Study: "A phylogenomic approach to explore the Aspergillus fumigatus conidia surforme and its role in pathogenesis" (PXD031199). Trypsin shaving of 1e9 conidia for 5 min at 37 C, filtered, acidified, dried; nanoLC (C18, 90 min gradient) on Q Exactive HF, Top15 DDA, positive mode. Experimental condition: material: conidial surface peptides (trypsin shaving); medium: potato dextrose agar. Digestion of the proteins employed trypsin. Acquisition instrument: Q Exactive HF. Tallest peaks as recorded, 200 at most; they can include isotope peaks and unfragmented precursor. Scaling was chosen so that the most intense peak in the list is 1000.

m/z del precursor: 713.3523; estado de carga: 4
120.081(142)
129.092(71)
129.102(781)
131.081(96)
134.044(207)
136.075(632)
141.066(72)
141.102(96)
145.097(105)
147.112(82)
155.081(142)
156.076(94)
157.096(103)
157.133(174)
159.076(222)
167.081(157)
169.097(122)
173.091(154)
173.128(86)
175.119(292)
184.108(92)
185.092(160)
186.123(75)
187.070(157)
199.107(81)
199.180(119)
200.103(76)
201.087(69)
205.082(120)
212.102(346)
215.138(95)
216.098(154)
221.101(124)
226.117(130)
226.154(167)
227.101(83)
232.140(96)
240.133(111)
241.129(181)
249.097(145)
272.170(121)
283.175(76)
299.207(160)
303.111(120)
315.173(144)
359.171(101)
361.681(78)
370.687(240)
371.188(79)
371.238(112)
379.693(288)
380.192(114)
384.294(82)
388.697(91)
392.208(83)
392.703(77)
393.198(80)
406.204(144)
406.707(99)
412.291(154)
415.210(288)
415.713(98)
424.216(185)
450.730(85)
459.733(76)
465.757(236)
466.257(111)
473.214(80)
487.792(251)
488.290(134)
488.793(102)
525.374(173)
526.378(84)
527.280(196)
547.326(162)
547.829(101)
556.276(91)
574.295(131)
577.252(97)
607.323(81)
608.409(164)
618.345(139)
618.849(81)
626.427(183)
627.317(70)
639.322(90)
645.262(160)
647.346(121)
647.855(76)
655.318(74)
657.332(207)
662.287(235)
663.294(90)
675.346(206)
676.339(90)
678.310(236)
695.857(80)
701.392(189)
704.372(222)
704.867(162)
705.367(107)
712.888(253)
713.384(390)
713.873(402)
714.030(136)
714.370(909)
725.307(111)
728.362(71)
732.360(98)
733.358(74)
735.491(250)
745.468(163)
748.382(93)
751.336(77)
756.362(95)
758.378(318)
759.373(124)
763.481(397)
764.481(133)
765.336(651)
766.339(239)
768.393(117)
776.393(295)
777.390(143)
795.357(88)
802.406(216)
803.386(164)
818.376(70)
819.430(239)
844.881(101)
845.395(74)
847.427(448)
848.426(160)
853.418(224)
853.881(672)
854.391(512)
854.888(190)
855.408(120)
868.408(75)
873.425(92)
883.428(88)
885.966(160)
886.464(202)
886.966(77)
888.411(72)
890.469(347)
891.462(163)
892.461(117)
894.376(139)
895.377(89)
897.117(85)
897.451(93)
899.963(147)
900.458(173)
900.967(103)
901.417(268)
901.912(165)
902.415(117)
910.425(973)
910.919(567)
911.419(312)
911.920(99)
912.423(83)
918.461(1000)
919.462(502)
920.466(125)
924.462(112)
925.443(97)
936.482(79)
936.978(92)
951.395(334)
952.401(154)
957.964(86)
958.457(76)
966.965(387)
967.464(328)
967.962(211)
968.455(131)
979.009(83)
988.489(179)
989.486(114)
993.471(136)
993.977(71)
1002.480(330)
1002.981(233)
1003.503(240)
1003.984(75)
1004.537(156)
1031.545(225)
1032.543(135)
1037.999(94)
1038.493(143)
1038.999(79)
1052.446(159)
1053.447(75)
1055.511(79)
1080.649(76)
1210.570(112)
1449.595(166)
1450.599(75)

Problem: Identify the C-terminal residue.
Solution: D (aspartate).

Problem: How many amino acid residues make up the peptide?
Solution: 29 residues long.

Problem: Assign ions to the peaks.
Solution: y1 +D (134.044); y2 +A (205.082); y5 +RES (577.252); y6 +T (678.310); y7 +S (765.336); y8 +E (894.376); y9 +G (951.395); y10 +T (1052.446); y15 (1449.595); y15(2+) (725.307); y17(2+) +TR (853.881); y18(2+) +L (910.425); y19(2+) +I (966.965); y20(2+) +A (1002.480); y21(2+) +A (1037.999); b2 +TG (159.076); b3 +R (315.173); b6 +TGT (574.295); b7 +T (675.346); b8 +T (776.393); b8(2+) (388.697); b9 +A (847.427); b9(2+) (424.216); b10 +A (918.461); b10(2+) (459.733); b11 +I (1031.545); b14(2+) +LTR (701.392); b19(2+) (899.963); b21(2+) +TG (979.009); y2-18 (187.070); y17-18(2+) (844.881); y18-18(2+) (901.417); y19-18(2+) (957.964); y20-18(2+) (993.471); b2-18 (141.066); b4-17(2+) (200.103); b6-18 (556.276); b7-18 (657.332); b8-18 (758.378); b8-18(2+) (379.693); b9-18(2+) (415.210); b10-18(2+) (450.730); a2 (131.081); a7 (647.346); a9 (819.430); a10 (890.469); int. TA-28 (145.097); int. PG (155.081); int. TA (173.091); int. PGG (212.102); int. LT (215.138); int. LTR (371.238); b8-18(2+) iso1 (380.192); b9-18(2+) iso1 (415.713); y7 iso1 (766.339); b8 iso1 (777.390); b9 iso1 (848.426); y8 iso1 (895.377); b19(2+) iso1 (900.458); b19(2+) iso2 (900.967); y18-18(2+) iso1 (901.912); y18-18(2+) iso2 (902.415); y18(2+) iso1 (910.919); y18(2+) iso2 (911.419); y18(2+) iso3 (911.920); b10 iso1 (919.462); b10 iso2 (920.466); y9 iso1 (952.401); y19(2+) iso1 (967.464); y19(2+) iso2 (967.962); y19(2+) iso3 (968.455); y20-18(2+) iso1 (993.977); y20(2+) iso1 (1002.981); b11 iso1 (1032.543); y21(2+) iso1 (1038.493); y21(2+) iso2 (1038.999); y10 iso1 (1053.447); y15 iso1 (1450.599)

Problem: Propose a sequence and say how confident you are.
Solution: TGRTGTTTAAILTRPGGGETGESTRESAD (0.99)

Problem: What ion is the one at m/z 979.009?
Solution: At m/z 979.009 the ion is b21(2+), which denotes the first 21 residues (TGRTGTTTAAILTRPGGGETG), charge 2+.

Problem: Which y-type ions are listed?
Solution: y1, y2, y5, y6, y7, y8, y9, y10, y15, y17, y18, y19, y20 and y21.

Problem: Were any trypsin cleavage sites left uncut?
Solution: 2 left uncut: after R3 and R25.

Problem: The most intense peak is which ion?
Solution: The m/z 918.461 peak is b10, meaning the first 10 residues (TGRTGTTTAA), charge 1+.